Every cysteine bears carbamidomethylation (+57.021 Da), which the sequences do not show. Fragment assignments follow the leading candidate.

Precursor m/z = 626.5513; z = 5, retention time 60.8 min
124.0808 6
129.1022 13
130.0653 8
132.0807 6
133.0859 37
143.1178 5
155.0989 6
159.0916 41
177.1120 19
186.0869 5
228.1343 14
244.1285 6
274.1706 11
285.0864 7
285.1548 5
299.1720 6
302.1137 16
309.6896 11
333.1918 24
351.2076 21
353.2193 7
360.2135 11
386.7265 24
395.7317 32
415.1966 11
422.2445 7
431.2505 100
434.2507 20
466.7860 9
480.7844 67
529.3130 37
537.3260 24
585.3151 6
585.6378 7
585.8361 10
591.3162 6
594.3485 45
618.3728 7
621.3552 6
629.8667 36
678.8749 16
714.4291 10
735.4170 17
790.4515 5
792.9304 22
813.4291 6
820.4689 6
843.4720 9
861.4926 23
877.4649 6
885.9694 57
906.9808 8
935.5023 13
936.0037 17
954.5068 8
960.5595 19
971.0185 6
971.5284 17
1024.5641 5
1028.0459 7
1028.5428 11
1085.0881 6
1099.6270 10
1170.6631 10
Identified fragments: 333.19 y2 +WK | 529.31 y4 +PV | 714.43 y6 +GK | 843.47 y7 +E | 422.24 y7 2+ | 971.53 y8 +Q | 1099.63 y9 +K | 1170.66 y10 +A | 585.84 y10 2+ | 678.87 y11 2+ +W | 735.42 y12 2+ +L | 792.93 y13 2+ +D | 885.97 y14 2+ +W | 935.50 y15 2+ +V | 971.02 y16 2+ +A | 1028.05 y17 2+ +N | 129.10 y1-H2O | 954.51 y8-NH3 | 877.46 y14-NH3 2+ | 621.36 b13-H2O 2+ | 244.13 int(ATA) | 285.15 int(NAV) | 299.17 int(LNA) | 415.20 int(WDL) | 159.09 Imm-W | 936.00 y15 2+ 13C | 1028.54 y17 2+ 13C
Peptide candidates: {"(+42.01)-GVVHLATAAVLNAVWDLWAKQEGKPVWK": "90%"}
Calculated mass: 3127.6971 Da
Share of listed intensity explained: 38%
Bonds covered: 14 of 27
Neutral mass: 3127.720 Da

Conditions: Sample species: Homo sapiens. The digestion used trypsin. Precursor fragmentation: HCD.